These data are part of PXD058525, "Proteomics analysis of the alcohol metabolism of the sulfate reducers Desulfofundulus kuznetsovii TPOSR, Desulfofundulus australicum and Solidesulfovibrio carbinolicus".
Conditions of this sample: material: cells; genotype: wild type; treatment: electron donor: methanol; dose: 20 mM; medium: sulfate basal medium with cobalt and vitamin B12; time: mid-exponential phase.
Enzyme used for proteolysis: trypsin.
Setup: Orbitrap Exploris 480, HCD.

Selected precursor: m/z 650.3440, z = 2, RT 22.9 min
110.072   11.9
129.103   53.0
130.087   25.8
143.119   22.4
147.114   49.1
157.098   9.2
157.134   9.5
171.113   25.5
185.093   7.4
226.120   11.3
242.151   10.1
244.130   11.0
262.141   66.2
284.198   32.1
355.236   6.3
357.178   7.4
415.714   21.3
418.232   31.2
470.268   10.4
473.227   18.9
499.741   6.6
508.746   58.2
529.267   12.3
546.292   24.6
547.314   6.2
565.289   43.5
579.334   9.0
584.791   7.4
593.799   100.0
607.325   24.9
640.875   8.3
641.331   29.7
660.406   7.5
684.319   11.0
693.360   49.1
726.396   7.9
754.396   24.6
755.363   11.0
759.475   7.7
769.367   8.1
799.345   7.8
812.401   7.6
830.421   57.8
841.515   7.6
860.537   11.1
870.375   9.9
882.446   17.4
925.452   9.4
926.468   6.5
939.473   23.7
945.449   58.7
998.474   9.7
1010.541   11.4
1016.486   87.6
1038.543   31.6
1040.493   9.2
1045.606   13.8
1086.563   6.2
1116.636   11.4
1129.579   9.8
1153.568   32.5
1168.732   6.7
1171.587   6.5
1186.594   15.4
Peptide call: LGIADHFQGVDK (confidence 99%)
Elemental formula: C58H90N16O18
Precursor error: +8.9 ppm
Cleavages seen: 11 of 11
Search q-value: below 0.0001
Precursor neutral mass: 1298.673 Da
Residues the ladder does not order: none
Peaks accounted for:
ion	m/z
y1+	147.114
y2+	262.141
y4+	418.232
y5+	546.292
y6+	693.360
y7+	830.421
y7++	415.714
y8+	945.449
y8++	473.227
y9+	1016.486
y9++	508.746
y10+	1129.579
y10++	565.289
y11+	1186.594
y11++	593.799
b2+	171.113
b3+	284.198
b4+	355.236
b5+	470.268
b6+	607.325
b7+	754.396
b8+	882.446
b9+	939.473
b10+	1038.543
b11+	1153.568
y1-H2O+	129.103
y1-NH3+	130.087
y2-H2O+	244.130
y5-NH3+	529.267
y7-H2O+	812.401
y9-H2O+	998.474
y9-H2O++	499.741
y11-H2O++	584.791
a2+	143.119
a7+	726.396
a10+	1010.541
precursor-H2O++	641.331
int(GV)	157.098
int(GIA)	242.151
int(GIAD)	357.178
imm H	110.072
Apparently also in the isolation window: SPAGQTVLLATSR (2+, m/z 650.87): b2+ 185.093, y6+ 660.406, y7+ 759.475, y10+ 1045.606, y11+ 1116.636